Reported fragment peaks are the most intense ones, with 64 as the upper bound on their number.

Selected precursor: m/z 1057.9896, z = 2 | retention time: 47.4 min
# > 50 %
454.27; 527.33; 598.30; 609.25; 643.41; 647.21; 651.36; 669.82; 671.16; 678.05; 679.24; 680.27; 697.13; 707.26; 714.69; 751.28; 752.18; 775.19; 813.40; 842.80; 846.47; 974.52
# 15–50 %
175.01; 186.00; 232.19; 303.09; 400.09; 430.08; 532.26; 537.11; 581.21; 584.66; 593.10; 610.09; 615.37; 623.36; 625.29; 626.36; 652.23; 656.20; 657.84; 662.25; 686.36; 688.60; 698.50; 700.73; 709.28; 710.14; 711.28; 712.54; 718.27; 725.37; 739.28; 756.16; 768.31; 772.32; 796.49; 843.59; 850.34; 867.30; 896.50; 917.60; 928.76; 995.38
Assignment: ADENNVAVAGAEGAAQDATQGR, 99%
PTMs: none
Precursor error: +1.0 ppm
Intensity explained: 18%
Backbone bonds with an ion: 10 of 21
Protein match: Small ribosomal subunit protein uS5 (rpsE, A0A147IT78)
Location: 2-23
Ion assignments:
m/z 813.40: b8
m/z 647.21: y6
m/z 974.52: y10
m/z 846.47: y8
m/z 643.41: b6
m/z 532.26: y5
m/z 232.19: y2
m/z 175.01: y1
m/z 917.60: y9
m/z 430.08: b4

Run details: The study's record names Rhizobium sp. Leaf68 and Sphingomonas sp. Leaf257. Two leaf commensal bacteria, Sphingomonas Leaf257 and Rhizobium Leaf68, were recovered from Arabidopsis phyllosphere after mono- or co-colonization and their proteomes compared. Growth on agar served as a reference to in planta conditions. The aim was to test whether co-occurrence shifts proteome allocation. The digest was prepared with trypsin. Spectra were recorded on Orbitrap Fusion using HCD fragmentation. Fragment tolerance: 0.5 m/z.